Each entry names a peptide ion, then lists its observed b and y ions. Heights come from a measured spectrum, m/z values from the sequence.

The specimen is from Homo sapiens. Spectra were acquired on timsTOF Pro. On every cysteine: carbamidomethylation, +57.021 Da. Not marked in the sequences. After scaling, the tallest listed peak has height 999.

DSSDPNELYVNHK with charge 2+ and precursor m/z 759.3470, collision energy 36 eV
203.066: 234 (b2+)
284.172: 481 (y2+)
290.098: 50 (b3+)
398.215: 301 (y3+)
405.125: 999 (b4+)
497.283: 259 (y4+)
502.178: 196 (b5+)
616.221: 226 (b6+)
660.346: 385 (y5+)
745.263: 217 (b7+)
773.430: 263 (y6+)
858.348: 142 (b8+)
902.473: 301 (y7+)
1016.516: 209 (y8+)
1021.411: 92 (b9+)
1113.569: 501 (y9+)
1228.596: 84 (y10+)

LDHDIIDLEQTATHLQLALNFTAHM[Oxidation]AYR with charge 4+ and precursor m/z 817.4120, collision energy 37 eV
229.118: 343 (b2+)
338.182: 430 (y2+)
347.160: 744 (y5++)
366.177: 394 (b3+)
382.679: 503 (y6++)
409.219: 365 (y3+)
411.703: 314 (b7++)
433.203: 547 (y7++)
481.204: 999 (b4+)
506.737: 656 (y8++)
556.255: 197 (y4+)
563.759: 467 (y9++)
594.288: 423 (b5+)
620.301: 423 (y10++)
655.819: 423 (y11++)
682.838: 365 (b12++)
693.314: 394 (y5+)
707.372: 510 (b6+)
712.361: 547 (y12++)
764.351: 663 (y6+)
776.390: 438 (y13++)
801.892: 438 (b14++)
822.399: 350 (b7+)
832.932: 751 (y14++)
858.434: 693 (b15++)
865.398: 649 (y7+)
901.462: 722 (y15++)
922.463: 350 (b16++)
935.483: 510 (b8+)
951.986: 314 (y16++)
979.005: 394 (b17++)
987.504: 977 (y17++)
1012.467: 80 (y8+)
1014.523: 518 (b18++)
1038.028: 722 (y18++)
1064.526: 160 (b9+)
1071.066: 576 (b19++)
1102.057: 160 (y19++)
1126.510: 73 (y9+)
1128.087: 328 (b20++)
1166.579: 365 (y20++)
1201.621: 255 (b21++)
1223.121: 438 (y21++)
1280.634: 160 (y22++)
1423.715: 503 (y12+)

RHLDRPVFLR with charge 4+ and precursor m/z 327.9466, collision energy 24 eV
288.203: 999 (y2+)
294.167: 827 (b2+)
316.200: 500 (y5++)
388.220: 455 (b6++)
394.250: 425 (y6++)
407.251: 291 (b3+)
435.271: 97 (y3+)
451.764: 432 (y7++)
508.306: 447 (y8++)
522.278: 365 (b4+)
534.340: 306 (y4+)
631.393: 887 (y5+)
678.379: 75 (b5+)
775.432: 179 (b6+)

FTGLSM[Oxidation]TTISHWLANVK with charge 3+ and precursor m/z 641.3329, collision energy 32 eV
249.123: 470 (b2+)
306.145: 656 (b3+)
360.224: 999 (y3+)
419.229: 578 (b4+)
431.261: 803 (y4+)
544.345: 450 (y5+)
635.351: 548 (y11++)
708.869: 813 (y12++)
730.425: 411 (y6+)
752.385: 872 (y13++)
808.927: 539 (y14++)
837.438: 588 (y15++)
867.484: 206 (y7+)
887.961: 999 (y16++)
888.443: 607 (b16++)
954.516: 872 (y8+)
1067.600: 127 (y9+)

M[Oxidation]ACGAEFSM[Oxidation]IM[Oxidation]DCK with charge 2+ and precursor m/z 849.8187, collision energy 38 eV
219.080: 303 (b2+)
307.143: 624 (y2+)
379.110: 629 (b3+)
422.170: 999 (y3+)
436.132: 366 (b4+)
507.169: 575 (b5+)
569.206: 535 (y4+)
636.212: 544 (b6+)
682.290: 281 (y5+)
783.280: 401 (b7+)
829.325: 321 (y6+)
870.312: 232 (b8+)
916.357: 647 (y7+)
1017.347: 317 (b9+)
1063.426: 290 (y8+)
1130.432: 152 (b10+)
1192.468: 245 (y9+)
1263.505: 183 (y10+)
1320.527: 236 (y11+)
1392.494: 54 (b12+)
1480.557: 129 (y12+)
1551.595: 54 (y13+)
1552.525: 205 (b13+)

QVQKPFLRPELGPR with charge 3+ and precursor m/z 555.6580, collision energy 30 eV
329.193: 256 (y3+)
356.193: 256 (b3+)
442.277: 569 (y4+)
469.283: 466 (y8++)
542.817: 430 (y9++)
591.343: 999 (y10++)
655.391: 466 (y11++)
668.373: 251 (y6+)
719.420: 538 (y12++)
768.954: 251 (y13++)
841.493: 210 (b7+)
937.558: 154 (y8+)
1181.679: 164 (y10+)

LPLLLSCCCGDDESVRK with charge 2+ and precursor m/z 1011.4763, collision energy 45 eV
303.214: 430 (y2+)
324.228: 279 (b3+)
437.312: 999 (b4+)
489.314: 732 (y4+)
550.396: 732 (b5+)
618.357: 488 (y5+)
637.428: 174 (b6+)
733.384: 395 (y6+)
797.459: 116 (b7+)
905.432: 616 (y8+)
957.490: 372 (b8+)
1225.494: 128 (y10+)
1289.569: 407 (b11+)
1472.556: 372 (y12+)

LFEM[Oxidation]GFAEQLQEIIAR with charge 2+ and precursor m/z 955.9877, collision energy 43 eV
261.160: 999 (b2+)
472.324: 534 (y4+)
537.238: 466 (b4+)
601.367: 427 (y5+)
729.425: 145 (y6+)
741.328: 592 (b6+)
812.365: 194 (b7+)
842.509: 107 (y7+)
970.568: 630 (y8+)
1069.466: 621 (b9+)
1099.611: 359 (y9+)
1170.648: 97 (y10+)
1182.550: 485 (b10+)

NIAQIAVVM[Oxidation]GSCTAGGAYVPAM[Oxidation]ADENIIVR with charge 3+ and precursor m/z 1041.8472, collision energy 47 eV
274.187: 585 (y2+)
299.171: 620 (b3+)
387.271: 585 (y3+)
427.230: 390 (b4+)
500.355: 597 (y4+)
538.774: 585 (y9++)
540.314: 919 (b5+)
611.351: 528 (b6+)
614.398: 298 (y5+)
622.819: 999 (y11++)
672.353: 804 (y12++)
710.420: 872 (b7+)
743.441: 517 (y6+)
753.885: 712 (y13++)
809.488: 241 (b8+)
858.468: 184 (y7+)
929.505: 505 (y8+)
956.523: 287 (b9+)
1013.545: 689 (b10+)
1076.541: 230 (y9+)
1158.027: 735 (y22++)
1244.630: 471 (y11+)
1343.699: 379 (y12+)
1506.762: 677 (y13+)

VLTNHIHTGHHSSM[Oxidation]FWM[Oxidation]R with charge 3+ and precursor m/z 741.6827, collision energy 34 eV
488.704: 926 (y7++)
508.234: 816 (y3+)
555.794: 804 (b10++)
557.234: 743 (y8++)
565.309: 573 (b5+)
624.323: 646 (b11++)
654.274: 792 (y10++)
667.839: 999 (b12++)
678.393: 731 (b6+)
773.327: 695 (y12++)
858.407: 487 (b15++)
889.370: 146 (y6+)
898.399: 463 (y14++)
973.521: 585 (b9+)
976.402: 280 (y7+)
1005.944: 292 (y16++)
1110.580: 329 (b10+)

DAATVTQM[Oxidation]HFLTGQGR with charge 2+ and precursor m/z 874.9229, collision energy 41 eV
258.108: 860 (b3+)
359.156: 873 (b4+)
360.199: 999 (y3+)
417.220: 911 (y4+)
458.225: 809 (b5+)
518.268: 632 (y5+)
559.272: 632 (b6+)
631.352: 531 (y6+)
687.331: 443 (b7+)
778.421: 645 (y7+)
834.366: 291 (b8+)
915.480: 405 (y8+)
971.425: 303 (b9+)
1062.515: 152 (y9+)
1118.494: 480 (b10+)
1190.573: 468 (y10+)
1231.578: 873 (b11+)
1291.621: 139 (y11+)
1390.690: 746 (y12+)